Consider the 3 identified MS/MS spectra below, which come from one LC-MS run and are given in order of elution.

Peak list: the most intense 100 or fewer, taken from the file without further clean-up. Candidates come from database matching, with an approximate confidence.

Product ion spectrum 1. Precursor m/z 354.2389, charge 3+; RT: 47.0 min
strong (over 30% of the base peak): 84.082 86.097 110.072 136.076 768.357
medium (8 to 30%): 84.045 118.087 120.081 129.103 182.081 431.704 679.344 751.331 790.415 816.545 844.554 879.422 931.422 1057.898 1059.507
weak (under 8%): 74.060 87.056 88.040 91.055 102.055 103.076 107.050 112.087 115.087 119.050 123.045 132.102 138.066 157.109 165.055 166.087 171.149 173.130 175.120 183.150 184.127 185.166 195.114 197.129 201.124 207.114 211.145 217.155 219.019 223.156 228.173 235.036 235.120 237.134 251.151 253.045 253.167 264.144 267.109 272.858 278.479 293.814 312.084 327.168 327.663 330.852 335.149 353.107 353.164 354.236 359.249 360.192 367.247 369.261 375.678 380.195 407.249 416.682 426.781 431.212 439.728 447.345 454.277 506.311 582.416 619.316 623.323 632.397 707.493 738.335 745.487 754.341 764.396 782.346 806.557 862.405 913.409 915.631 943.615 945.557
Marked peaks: 118.087 = y1, 217.155 = y2, 251.151 = b2, 407.249 = b3, 632.397 = b5, 745.487 = b6, 844.554 = b7, 943.615 = b8, 223.156 = a2, 915.631 = a8, 354.236 = prec+++, 84.082 = imm. K-NH3, 86.097 = imm. L/I, 110.072 = imm. H, 112.087 = imm. R-NH3
Possible sequences:
1. HIRPKIVVV | 95%
Matched intensity: 34% | Source protein: Platelet-activating factor acetylhydrolase IB subunit alpha1 (PAFAH1B3, Q15102)

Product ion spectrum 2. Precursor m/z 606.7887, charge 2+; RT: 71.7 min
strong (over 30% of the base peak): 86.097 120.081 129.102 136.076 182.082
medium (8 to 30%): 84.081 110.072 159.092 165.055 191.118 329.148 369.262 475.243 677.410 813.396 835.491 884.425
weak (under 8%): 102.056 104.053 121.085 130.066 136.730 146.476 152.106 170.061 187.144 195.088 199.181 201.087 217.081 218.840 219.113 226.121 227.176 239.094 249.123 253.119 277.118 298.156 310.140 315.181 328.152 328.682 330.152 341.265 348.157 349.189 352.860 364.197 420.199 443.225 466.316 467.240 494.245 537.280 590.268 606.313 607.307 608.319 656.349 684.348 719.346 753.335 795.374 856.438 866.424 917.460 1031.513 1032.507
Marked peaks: 182.082 = y1, 329.148 = y2, 195.088 = b2, 537.280 = b5, 684.348 = b6, 813.396 = b7, 884.425 = b8, 1031.513 = b9, 420.199 = b4-H2O, 795.374 = b7-H2O, 866.424 = b8-H2O, 656.349 = a6, 856.438 = a8, 191.118 = internal AF-CO, 201.087 = internal EA, 219.113 = internal AF, 249.123 = internal FE-CO, 277.118 = internal FE, 348.157 = internal FEA, 84.081 = imm. K-NH3, 102.056 = imm. E, 110.072 = imm. H, 120.081 = imm. F, 136.076 = imm. Y, 121.085 = imm. F M+1, 330.152 = y2 M+1, 1032.507 = b9 M+1
Possible sequences:
1. HGKDVFEAFY | 99%
Matched intensity: 54% | Source protein: Cullin-4A (CUL4A, Q13619)

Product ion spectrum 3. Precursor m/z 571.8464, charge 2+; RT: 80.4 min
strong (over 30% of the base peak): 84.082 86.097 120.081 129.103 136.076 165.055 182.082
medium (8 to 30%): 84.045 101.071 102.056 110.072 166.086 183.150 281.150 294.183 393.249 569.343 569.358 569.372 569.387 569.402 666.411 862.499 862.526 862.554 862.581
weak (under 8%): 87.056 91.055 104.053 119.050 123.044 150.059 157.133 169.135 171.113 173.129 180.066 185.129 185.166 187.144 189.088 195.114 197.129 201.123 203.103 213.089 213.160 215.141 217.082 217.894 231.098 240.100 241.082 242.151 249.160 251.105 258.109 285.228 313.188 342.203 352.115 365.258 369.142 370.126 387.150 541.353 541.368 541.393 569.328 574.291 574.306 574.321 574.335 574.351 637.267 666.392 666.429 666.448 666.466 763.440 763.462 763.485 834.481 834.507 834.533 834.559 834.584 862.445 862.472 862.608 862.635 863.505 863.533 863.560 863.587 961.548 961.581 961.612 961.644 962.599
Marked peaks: 182.082 = y1, 281.150 = y2, 574.321 = y5, 569.372 = b5, 666.411 = b6, 763.462 = b7, 862.526 = b8, 961.612 = b9, 541.368 = a5, 169.135 = internal VP-CO, 185.166 = internal VL-CO, 195.114 = internal PP, 197.129 = internal VP, 213.160 = internal VL, 294.183 = internal VPP, 342.203 = internal VLE, 393.249 = internal VPPV, 84.045 = imm. E-H2O, 84.082 = imm. K-NH3, 86.097 = imm. L/I, 102.056 = imm. E, 136.076 = imm. Y
Possible sequences:
1. KVLEVPPVVY | 98%
Matched intensity: 52% | Source protein: Cytosolic acyl coenzyme A thioester hydrolase (ACOT7, O00154)

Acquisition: Organism: Homo sapiens. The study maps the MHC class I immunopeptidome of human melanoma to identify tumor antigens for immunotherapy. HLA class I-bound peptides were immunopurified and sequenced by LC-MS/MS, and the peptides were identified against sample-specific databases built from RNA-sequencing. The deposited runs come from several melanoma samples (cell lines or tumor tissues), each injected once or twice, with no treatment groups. Sample conditions: extract: MHC class I immunoprecipitated peptides. Protease digestion: not performed. The mass spectrometer was orbitrap.